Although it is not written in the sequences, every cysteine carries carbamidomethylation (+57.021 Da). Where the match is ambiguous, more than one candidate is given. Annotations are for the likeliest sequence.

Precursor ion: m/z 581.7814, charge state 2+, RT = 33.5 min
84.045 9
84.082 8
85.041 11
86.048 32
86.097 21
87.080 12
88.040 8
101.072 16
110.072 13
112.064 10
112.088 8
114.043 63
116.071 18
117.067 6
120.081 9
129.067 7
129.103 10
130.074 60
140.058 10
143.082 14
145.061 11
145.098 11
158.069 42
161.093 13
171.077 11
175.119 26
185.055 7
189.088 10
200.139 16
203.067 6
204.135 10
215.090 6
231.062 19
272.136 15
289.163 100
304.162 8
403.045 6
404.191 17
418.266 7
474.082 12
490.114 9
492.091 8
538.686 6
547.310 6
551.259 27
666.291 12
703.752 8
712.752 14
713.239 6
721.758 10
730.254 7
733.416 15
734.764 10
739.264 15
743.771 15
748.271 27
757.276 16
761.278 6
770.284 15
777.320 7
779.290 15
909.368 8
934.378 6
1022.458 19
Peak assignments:
204.135	y2 +GK
418.266	y4 +TL
547.310	y5 +E
733.416	y7 +SV
231.062	b2 +DD
129.103	y1-H2O
88.040	a1
203.067	a2
84.045	imm E-H2O
84.082	imm K-NH3
86.097	imm L/I
101.072	imm Q
Top hit: DDAQSVETLGK
Confidence in the match: fair, 80%
Other possibilities: something else, speculative, 20%
Precursor neutral mass: 1161.548 Da

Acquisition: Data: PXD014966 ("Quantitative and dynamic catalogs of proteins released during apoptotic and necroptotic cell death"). The sample is from Homo sapiens. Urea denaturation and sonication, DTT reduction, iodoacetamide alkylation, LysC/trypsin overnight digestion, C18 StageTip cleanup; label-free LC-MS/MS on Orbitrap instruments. Recorded for this sample: time: 7 h; method: label-free. The enzyme used for digestion was trypsin. These are HCD spectra.